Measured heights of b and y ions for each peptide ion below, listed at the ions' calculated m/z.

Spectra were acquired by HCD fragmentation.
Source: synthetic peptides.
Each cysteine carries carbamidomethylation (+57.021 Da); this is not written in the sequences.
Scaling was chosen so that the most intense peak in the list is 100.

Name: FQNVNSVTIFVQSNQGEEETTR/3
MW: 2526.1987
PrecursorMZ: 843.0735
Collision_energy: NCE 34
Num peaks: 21
175.119 39 y(1)
276.134 48 b(2)
276.167 11 y(2)
377.214 21 y(3)
390.177 23 b(3)
489.246 16 b(4)
506.257 22 y(4)
603.289 10 b(5)
635.299 29 y(5)
690.321 13 b(6)
764.342 19 y(6)
789.389 7 b(7)
821.364 91 y(7)
890.437 9 b(8)
949.422 33 y(8)
1003.521 11 b(9)
1063.465 45 y(9)
1150.497 100 y(10)
1278.556 59 y(11)
1377.624 23 y(12)
1524.693 18 y(13)

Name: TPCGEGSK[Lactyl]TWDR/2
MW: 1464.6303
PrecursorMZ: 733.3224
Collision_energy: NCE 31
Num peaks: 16
175.119 100 y(1)
199.108 33 b(2)
290.146 14 y(2)
359.138 6 b(3)
461.225 2 y(7)(2+)
476.225 28 y(3)
554.257 1 y(9)(2+)
577.273 33 y(4)
602.224 6 b(6)
777.389 9 y(5)
864.421 14 y(6)
921.442 45 y(7)
990.420 4 b(9)
1050.485 12 y(8)
1107.506 78 y(9)
1291.526 1 b(11)

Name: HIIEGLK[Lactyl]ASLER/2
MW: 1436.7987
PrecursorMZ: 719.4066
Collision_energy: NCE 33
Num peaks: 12
175.119 17 y(1)
251.150 40 b(2)
364.234 7 b(3)
493.277 6 b(4)
575.315 4 y(5)
775.431 5 y(6)
863.499 2 b(7)
888.515 4 y(7)
945.536 24 y(8)
1074.579 30 y(9)
1187.663 100 y(10)
1300.747 19 y(11)